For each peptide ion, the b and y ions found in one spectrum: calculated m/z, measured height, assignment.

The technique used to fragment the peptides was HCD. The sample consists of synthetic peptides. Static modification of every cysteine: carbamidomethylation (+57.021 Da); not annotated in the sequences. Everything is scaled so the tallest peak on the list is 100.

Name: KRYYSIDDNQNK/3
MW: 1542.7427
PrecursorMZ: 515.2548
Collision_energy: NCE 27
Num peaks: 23
147.113 7 y1
261.156 10 y2
306.169 5 b4(2+)
349.685 10 b5(2+)
367.159 3 y6(2+)
389.214 3 y3
406.227 13 b6(2+)
423.701 3 y7(2+)
463.740 20 b7(2+)
503.257 20 y4
521.254 15 b8(2+)
578.275 8 b9(2+)
611.330 8 b4
618.284 33 y5
642.304 8 b10(2+)
698.362 20 b5
708.331 5 y11(2+)
733.311 100 y6
811.446 7 b6
846.395 12 y7
926.473 3 b7
933.427 5 y8
1041.500 2 b8

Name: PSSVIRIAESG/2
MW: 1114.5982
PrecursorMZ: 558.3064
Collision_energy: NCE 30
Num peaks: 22
163.071 31 y2
185.092 46 b2
272.124 14 b3
292.114 6 y3
320.692 5 b6(2+)
363.151 2 y4
371.193 10 b4
377.235 5 b7(2+)
412.753 8 b8(2+)
476.235 2 y5
477.274 32 b9(2+)
484.277 3 b5
520.790 15 b10(2+)
632.336 18 y6
640.378 8 b6
745.420 41 y7
753.462 6 b7
824.499 13 b8
844.489 18 y8
931.521 88 y9
953.541 21 b9
1018.553 100 y10

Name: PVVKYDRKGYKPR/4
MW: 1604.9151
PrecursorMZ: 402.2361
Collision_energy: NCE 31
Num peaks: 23
136.589 3 y2(2+)
175.119 35 y1
197.128 19 b2
272.172 39 y2
296.197 3 b3
302.187 8 y7(3+)
340.530 3 y8(3+)
394.884 3 y9(3+)
400.267 5 y3
402.893 13 b10(3+)
437.582 32 y10(3+)
445.591 8 b11(3+)
452.777 23 y7(2+)
470.605 51 y11(3+)
503.628 43 y12(3+)
510.291 16 y8(2+)
522.303 3 b9(2+)
591.823 100 y9(2+)
603.835 3 b10(2+)
620.352 8 y5
655.870 96 y10(2+)
705.404 17 y11(2+)
748.446 1 y6

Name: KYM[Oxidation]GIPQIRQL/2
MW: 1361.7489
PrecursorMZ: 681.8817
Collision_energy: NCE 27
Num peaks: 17
292.166 6 b2
416.262 6 y3
439.201 4 b3
496.222 1 b4
529.346 2 y4
552.305 6 b9(2+)
609.307 30 b5
616.334 5 b10(2+)
617.834 6 y10(2+)
657.404 1 y5
754.457 100 y6
834.418 1 b7
867.541 3 y7
924.562 18 y8
947.502 3 b8
1071.598 17 y9
1234.661 12 y10

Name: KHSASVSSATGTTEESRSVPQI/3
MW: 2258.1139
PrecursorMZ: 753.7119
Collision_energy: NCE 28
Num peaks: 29
132.102 3 y1
260.160 6 y2
266.161 6 b2
353.193 2 b3
357.213 80 y3
428.220 2 b9(2+)
478.743 4 b10(2+)
507.254 2 b11(2+)
557.778 4 b12(2+)
610.331 3 b6
672.823 2 b14(2+)
697.363 3 b7
699.415 2 y6
737.344 2 b15(2+)
784.395 3 b8
786.447 5 y7
855.432 5 b9
858.911 4 b17(2+)
902.427 13 b18(2+)
915.489 6 y8
951.961 100 b19(2+)
956.480 3 b10
1000.488 2 b20(2+)
1013.501 2 b11
1044.532 6 y9
1064.517 10 b21(2+)
1114.549 2 b12
1145.580 5 y10
1303.649 2 y12

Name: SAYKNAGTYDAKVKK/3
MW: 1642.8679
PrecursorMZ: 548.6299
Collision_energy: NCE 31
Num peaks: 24
147.113 100 y1
159.076 91 b2
275.208 23 y2
287.208 74 y5(2+)
322.140 20 b3
344.721 14 y6(2+)
374.276 24 y3
397.196 12 b8(2+)
426.253 46 y7(2+)
502.371 23 y4
540.806 39 y10(2+)
564.278 20 b5
573.408 40 y5
597.828 56 y11(2+)
635.315 37 b6
661.875 73 y12(2+)
685.341 39 b13(2+)
688.435 98 y6
692.336 34 b7
743.407 96 y13(2+)
749.388 46 b14(2+)
793.384 47 b8
851.499 48 y7
1071.474 16 b10

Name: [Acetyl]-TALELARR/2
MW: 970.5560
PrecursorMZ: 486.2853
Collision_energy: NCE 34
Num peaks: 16
175.119 100 y1
215.103 13 b2
258.174 40 y4(2+)
322.696 7 y5(2+)
328.187 32 b3
331.220 3 y2
379.238 25 y6(2+)
402.257 8 y3
414.756 38 y7(2+)
457.229 22 b4
515.341 15 y4
570.313 5 b5
644.384 17 y5
757.468 5 y6
797.452 26 b7
828.505 4 y7